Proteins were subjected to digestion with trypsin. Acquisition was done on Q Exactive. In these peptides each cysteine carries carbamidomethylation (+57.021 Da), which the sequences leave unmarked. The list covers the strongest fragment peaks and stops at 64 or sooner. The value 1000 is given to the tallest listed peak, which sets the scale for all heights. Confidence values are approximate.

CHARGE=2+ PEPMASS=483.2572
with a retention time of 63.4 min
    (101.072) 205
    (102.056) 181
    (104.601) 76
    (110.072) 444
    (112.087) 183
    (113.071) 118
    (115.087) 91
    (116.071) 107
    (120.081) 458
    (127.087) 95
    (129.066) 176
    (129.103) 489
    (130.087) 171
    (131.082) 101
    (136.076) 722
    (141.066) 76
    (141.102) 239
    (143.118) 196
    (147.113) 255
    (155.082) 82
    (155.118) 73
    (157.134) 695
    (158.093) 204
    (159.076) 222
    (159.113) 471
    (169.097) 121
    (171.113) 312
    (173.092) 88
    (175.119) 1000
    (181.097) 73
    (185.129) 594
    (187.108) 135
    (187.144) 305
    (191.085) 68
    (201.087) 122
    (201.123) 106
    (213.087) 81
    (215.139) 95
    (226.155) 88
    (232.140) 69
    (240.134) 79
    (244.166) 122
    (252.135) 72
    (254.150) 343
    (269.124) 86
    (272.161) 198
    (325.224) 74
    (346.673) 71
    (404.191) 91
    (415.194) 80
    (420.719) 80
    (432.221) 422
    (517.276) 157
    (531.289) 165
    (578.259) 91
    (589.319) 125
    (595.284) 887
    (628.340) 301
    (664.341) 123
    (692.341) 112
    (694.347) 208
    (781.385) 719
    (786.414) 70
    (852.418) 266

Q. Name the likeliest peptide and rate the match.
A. {"LASVYGAER": "almost certain, 99%"}

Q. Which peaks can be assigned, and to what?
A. 175.12 -> y1 | 595.28 -> y5 | 136.08 -> imm. Y | 781.39 -> y7 | 157.13 -> a2 | 185.13 -> b2 | 159.11 -> int(SV-CO) | 432.22 -> y4 | 254.15 -> b3-H2O | 852.42 -> y8 | 159.08 -> int(AS) | 694.35 -> y6 | 101.07 -> int(GA-CO) | 158.09 -> y1-NH3 | 272.16 -> b3 | 112.09 -> imm. R-NH3 | 102.06 -> imm. E | 129.07 -> int(GA) | 187.11 -> int(SV) | 201.09 -> int(AE) | 244.17 -> a3 | 169.10 -> int(SV-H2O) | 131.08 -> int(AS-CO) | 578.26 -> y5-NH3 | 173.09 -> int(AE-CO) | 415.19 -> y4-NH3 | 141.07 -> int(AS-H2O)

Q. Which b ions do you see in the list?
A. b2 and b3.

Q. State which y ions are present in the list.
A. y1, y4, y5, y6, y7 and y8.

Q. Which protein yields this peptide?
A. TRAP transporter solute receptor, DctP family (L490_3763, A0ABR4RJ22), residues 320 to 328.